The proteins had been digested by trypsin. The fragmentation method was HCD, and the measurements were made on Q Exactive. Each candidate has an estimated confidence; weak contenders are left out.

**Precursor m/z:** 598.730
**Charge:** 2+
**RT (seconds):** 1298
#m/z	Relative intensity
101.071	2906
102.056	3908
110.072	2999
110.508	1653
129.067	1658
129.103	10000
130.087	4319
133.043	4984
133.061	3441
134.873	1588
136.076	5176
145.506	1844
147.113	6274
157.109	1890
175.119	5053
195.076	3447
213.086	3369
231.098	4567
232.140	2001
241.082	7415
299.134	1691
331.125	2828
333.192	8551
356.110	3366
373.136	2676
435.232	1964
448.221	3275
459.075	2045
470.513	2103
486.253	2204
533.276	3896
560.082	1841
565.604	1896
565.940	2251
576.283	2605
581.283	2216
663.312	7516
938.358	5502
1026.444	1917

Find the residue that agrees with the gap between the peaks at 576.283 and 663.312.
Delta = 87.029; match: serine (S) (residue mass 87.032).

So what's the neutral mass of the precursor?
It comes to 1195.445 Da, via (m/z − 1.00728) × 2.

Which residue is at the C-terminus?
Lysine (K).

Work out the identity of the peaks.
y1 +K	147.113
y2 +W	333.192
y3 +D	448.221
y4 +Q	576.283
y5 +S	663.312
y7 +DC[Carbamidomethyl]	938.358
y1-H2O	129.103
y1-NH3	130.087
b2-H2O	241.082
b3-H2O	356.110
a1	102.056
a2	231.098
SQD internal	331.125
imm(Q)	101.071
imm(C(cam))	133.043

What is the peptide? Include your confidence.
EEDC[Carbamidomethyl]SQDWK
Certainty: confident, 99%

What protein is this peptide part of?
Large subunit GTPase 1 homolog (LSG1, Q9H089), residues 329 to 337.

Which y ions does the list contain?
y1, y2, y3, y4, y5 and y7.